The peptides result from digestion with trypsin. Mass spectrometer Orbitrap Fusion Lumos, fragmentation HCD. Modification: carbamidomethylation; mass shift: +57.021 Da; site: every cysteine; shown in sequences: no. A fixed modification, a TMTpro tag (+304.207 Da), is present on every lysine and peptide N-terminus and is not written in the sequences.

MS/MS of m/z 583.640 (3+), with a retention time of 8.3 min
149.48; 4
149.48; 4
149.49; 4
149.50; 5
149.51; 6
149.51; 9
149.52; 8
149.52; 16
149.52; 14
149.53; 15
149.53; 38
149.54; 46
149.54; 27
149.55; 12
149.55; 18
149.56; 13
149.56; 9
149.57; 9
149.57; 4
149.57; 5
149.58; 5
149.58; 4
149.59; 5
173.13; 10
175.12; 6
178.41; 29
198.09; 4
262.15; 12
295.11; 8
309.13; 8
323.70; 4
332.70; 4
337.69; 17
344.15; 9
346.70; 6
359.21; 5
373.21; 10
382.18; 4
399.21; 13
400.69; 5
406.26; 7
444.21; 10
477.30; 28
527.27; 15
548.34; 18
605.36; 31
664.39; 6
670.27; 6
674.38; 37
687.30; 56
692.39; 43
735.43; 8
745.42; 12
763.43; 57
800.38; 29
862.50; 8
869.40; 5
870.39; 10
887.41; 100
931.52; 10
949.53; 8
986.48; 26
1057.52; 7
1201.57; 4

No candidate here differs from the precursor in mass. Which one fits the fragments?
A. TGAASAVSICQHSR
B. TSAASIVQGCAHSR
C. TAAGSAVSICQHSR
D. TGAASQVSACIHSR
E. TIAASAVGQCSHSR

Answer: C

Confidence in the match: 0.99
Marked peaks: 175.12 (y1) | 262.15 (y2) | 344.15 (y5²⁺) | 382.18 (y3-NH3) | 399.21 (y3) | 400.69 (y6²⁺) | 406.26 (b1) | 444.21 (y7²⁺) | 477.30 (b2) | 527.27 (y4) | 548.34 (b3) | 605.36 (b4) | 664.39 (a5) | 670.27 (y5-NH3) | 674.38 (b5-H2O) | 687.30 (y5) | 692.39 (b5) | 735.43 (a6) | 745.42 (b6-H2O) | 763.43 (b6) | 800.38 (y6) | 862.50 (b7) | 869.40 (y7-H2O) | 870.39 (y7-NH3) | 887.41 (y7) | 931.52 (b8-H2O) | 949.53 (b8) | 986.48 (y8) | 1057.52 (y9) | 1201.57 (y11)